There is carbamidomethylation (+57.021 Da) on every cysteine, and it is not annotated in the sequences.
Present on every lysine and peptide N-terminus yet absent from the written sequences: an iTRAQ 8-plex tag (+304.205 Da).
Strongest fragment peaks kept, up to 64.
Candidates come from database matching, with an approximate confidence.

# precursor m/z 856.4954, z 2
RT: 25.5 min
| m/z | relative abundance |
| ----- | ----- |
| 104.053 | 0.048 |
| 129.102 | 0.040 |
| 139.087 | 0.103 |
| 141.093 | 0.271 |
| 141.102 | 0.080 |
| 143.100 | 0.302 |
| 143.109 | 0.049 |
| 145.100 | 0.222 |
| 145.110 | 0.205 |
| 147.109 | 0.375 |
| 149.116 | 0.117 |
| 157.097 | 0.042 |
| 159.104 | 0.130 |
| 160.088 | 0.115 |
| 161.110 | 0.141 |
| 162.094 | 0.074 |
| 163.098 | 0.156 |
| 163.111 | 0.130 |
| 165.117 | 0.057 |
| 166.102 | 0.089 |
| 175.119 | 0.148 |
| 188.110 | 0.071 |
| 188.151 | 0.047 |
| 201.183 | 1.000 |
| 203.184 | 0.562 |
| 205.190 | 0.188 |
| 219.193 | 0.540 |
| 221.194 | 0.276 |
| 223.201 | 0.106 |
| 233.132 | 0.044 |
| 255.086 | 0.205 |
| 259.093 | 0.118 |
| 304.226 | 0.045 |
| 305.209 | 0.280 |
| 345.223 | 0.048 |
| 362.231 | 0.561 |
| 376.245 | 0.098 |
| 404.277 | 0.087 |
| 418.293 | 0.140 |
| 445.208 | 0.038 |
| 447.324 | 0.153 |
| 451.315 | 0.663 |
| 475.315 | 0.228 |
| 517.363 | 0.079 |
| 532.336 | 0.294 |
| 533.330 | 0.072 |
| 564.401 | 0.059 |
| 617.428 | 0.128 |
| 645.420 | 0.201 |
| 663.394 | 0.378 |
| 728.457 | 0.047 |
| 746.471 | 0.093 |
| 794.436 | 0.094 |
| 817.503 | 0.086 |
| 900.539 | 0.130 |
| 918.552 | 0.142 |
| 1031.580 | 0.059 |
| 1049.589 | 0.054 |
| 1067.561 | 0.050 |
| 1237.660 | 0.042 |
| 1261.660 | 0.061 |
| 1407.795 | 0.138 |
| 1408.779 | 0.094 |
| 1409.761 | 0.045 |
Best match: GIGITATMPDK (confidence 0.99)
Modified residues: only the fixed ones
Formula: C61[13C]14H130N18[15N]2O22S
Bonds covered: 9 of 10
Residues whose order the peaks leave open: P9-D10
Interpreted peaks: 104.053 (M immonium), 305.209 (whole tag), 362.231 (b1), 447.324 (a2), 451.315 (y1), 475.315 (b2), 532.336 (b3), 617.428 (a4), 645.420 (b4), 663.394 (y3), 728.457 (b5-H2O), 746.471 (b5), 794.436 (y4), 817.503 (b6), 900.539 (b7-H2O), 918.552 (b7), 1031.580 (b8-H2O), 1049.589 (b8), 1067.561 (y7), 1237.660 (y9), 1261.660 (b10)

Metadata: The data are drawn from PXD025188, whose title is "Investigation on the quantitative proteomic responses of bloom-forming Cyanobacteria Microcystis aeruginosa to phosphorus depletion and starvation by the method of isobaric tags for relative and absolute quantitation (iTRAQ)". The sample comes from Microcystis aeruginosa. Protease used: trypsin. Instrument: Q Exactive HF; fragmentation: HCD.